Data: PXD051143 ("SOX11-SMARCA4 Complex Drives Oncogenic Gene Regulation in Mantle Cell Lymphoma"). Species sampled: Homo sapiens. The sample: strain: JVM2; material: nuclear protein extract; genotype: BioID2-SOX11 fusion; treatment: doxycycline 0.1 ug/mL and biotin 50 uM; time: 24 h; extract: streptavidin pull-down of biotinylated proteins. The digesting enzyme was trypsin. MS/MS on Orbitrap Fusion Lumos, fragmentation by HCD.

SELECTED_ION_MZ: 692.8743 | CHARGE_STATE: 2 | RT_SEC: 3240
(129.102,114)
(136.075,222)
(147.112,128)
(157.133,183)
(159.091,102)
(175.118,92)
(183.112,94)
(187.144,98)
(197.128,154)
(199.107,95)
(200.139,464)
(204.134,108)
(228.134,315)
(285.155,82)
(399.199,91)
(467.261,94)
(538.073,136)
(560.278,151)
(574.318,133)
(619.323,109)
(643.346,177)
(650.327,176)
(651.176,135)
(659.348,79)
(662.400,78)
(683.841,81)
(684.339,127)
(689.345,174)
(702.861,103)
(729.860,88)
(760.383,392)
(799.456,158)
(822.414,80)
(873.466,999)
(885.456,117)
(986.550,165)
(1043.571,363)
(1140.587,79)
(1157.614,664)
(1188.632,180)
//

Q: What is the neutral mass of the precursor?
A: It comes to 1383.734 Da, via (m/z − 1.00728) × 2.

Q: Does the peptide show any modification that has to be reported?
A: The answer is no.

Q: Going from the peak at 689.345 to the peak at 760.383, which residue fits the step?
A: The separation is 71.038, consistent with alanine (A) at residue mass 71.037.

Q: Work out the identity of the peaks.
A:
  147.112 y1
  204.134 y2
  574.318 y6
  689.345 y7
  760.383 y8
  873.466 y9
  986.550 y10
  1043.571 y11
  1157.614 y12
  228.134 b2
  399.199 b4
  129.102 y1-18
  1140.587 y12-17
  200.139 a2
  285.155 int. LNG

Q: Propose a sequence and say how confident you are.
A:
1. NLNGILADEAGLGK [0.99]

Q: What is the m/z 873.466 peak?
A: Peak at m/z 873.466, assigned y9: the last 9 residues (LADEAGLGK), charge 1+.